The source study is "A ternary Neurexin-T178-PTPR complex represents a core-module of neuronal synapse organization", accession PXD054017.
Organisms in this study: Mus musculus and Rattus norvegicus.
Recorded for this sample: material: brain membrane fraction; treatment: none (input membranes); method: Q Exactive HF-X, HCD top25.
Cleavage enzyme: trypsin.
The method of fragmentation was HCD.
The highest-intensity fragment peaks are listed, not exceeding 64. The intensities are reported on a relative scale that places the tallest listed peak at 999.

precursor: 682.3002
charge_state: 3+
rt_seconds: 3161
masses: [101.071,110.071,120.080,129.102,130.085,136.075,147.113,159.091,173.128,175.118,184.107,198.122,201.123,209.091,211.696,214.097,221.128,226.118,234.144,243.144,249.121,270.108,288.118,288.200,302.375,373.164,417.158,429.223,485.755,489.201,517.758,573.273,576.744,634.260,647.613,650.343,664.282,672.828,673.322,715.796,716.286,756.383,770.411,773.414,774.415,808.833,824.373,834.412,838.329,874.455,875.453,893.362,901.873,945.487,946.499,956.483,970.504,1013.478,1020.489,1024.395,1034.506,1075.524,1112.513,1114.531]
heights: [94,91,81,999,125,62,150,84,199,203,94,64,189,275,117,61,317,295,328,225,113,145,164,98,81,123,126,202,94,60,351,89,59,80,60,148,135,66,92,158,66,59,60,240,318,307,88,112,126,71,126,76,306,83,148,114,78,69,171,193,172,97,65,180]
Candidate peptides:
1) NKWWYDKGEC[Propionamide]GSGGGDSK (0.90)
Chemical formula: C88H125N25O30S
Explained intensity: 40%
Observed mass: 2043.879 Da
Peak labels:
129.102 → y1-H2O
130.085 → y1-NH3
136.075 → immonium Y
147.113 → y1
159.091 → immonium W
226.118 → b2-NH3
234.144 → y2
243.144 → b2
429.223 → b3
576.744 → y12^2
634.260 → y13^2
664.282 → y8
715.796 → y14^2
716.286 → y14^2 13C
808.833 → y15^2
838.329 → y9
901.873 → y16^2
1024.395 → y11